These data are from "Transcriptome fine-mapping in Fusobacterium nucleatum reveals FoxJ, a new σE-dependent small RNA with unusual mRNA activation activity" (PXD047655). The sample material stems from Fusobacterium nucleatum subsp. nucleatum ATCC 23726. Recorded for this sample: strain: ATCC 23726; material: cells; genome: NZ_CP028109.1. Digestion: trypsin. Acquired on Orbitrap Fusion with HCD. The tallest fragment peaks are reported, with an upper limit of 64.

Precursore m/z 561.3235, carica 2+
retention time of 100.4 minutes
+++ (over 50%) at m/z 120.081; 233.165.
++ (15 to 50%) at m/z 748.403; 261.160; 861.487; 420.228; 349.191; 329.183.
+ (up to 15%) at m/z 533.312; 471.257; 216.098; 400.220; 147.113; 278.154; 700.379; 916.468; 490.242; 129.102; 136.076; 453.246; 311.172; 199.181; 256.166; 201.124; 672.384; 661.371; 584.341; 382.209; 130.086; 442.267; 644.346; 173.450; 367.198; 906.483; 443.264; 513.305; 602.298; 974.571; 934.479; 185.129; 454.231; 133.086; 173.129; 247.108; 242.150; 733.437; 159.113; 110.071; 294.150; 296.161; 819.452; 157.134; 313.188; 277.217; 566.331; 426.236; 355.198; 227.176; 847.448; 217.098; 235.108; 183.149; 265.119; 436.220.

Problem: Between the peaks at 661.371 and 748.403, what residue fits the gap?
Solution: Measured gap 87.032 versus residue mass 87.032: a match to serine (S).

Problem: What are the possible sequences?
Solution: {"FLISQLAAMK": "99%"}

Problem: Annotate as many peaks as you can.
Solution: y1 = 147.113, y2 = 278.154, y3 = 349.191, y4 = 420.228, y5 = 533.312, y6 = 661.371, y7 = 748.403, y8 = 861.487, y9 = 974.571, b2 = 261.160, y1-H2O = 129.102, y1-NH3 = 130.086, y6-NH3 = 644.346, b4-H2O = 443.264, a2 = 233.165, internal LA-CO = 157.134, internal IS-CO = 173.129, internal LA = 185.129, internal LI-CO = 199.181, internal IS = 201.124, internal SQ = 216.098, internal LI = 227.176, internal QL = 242.150, internal LAA = 256.166, internal ISQ-H2O = 311.172, internal QLA = 313.188, internal ISQ = 329.183, internal SQLA = 400.220, internal LISQ = 442.267, imm F = 120.081

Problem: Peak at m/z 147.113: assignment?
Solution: The ion observed at m/z 147.113 is y1. It represents the last residue (K), charge 1+.

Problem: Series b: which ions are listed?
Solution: b2.

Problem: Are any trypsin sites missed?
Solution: Missed sites: 0.

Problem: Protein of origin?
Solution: DNA topoisomerase 1 (topA, D5RCN1), residues 383 to 392.